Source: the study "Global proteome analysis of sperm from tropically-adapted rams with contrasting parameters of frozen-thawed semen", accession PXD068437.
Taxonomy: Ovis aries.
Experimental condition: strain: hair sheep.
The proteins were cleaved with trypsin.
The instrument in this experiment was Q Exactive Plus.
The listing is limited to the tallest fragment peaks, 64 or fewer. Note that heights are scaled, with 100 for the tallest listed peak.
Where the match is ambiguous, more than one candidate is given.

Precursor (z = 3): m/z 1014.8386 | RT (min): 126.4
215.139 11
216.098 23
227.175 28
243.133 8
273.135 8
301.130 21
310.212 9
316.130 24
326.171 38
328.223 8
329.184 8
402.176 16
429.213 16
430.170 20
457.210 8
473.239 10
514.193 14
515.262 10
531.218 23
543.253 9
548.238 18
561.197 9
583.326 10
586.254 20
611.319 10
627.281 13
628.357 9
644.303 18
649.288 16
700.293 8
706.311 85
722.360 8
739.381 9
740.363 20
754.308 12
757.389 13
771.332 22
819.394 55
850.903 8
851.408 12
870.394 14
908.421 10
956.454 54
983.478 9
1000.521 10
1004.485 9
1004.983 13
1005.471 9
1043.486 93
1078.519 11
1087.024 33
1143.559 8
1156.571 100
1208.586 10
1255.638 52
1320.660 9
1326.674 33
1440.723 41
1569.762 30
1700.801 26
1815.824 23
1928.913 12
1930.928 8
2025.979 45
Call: ILTNWEIFPLDMENAVLSHLGTGGGSDR [almost certain]
Chemical formula: C134H208N36O43S
Matched intensity: 86%
Backbone bonds with an ion: 19 of 27
Neutral mass: 3041.494 Da
Assigned peaks: 215.139 [internal LT], 216.098 [internal TN], 227.175 [b2], 243.133 [internal EI], 273.135 [internal NW-CO], 301.130 [internal NW], 310.212 [b3-H2O], 316.130 [internal WE], 326.171 [internal PLD], 328.223 [b3], 329.184 [internal LTN], 402.176 [internal TNW], 429.213 [internal WEI], 430.170 [internal NWE], 457.210 [internal PLDM], 473.239 [internal FPLD], 515.262 [internal LTNW], 531.218 [y6-NH3], 543.253 [internal NWEI], 548.238 [y6], 586.254 [internal PLDME], 611.319 [b5-NH3], 649.288 [y7], 700.293 [internal PLDMEN], 706.311 [y8], 739.381 [b6-H2O], 740.363 [b6-NH3], 757.389 [b6], 819.394 [y9], 850.903 [y17(2+)], 851.408 [y17(2+) isotope], 908.421 [y18(2+)], 956.454 [y10], 1000.521 [b8-NH3], 1004.485 [y20-H2O(2+)], 1004.983 [y20-NH3(2+)], 1043.486 [y11], 1087.024 [y21(2+)], 1143.559 [y22(2+)], 1156.571 [y12], 1255.638 [y13], 1326.674 [y14], 1440.723 [y15], 1569.762 [y16], 1700.801 [y17], 1815.824 [y18], 1928.913 [y19], 2025.979 [y20]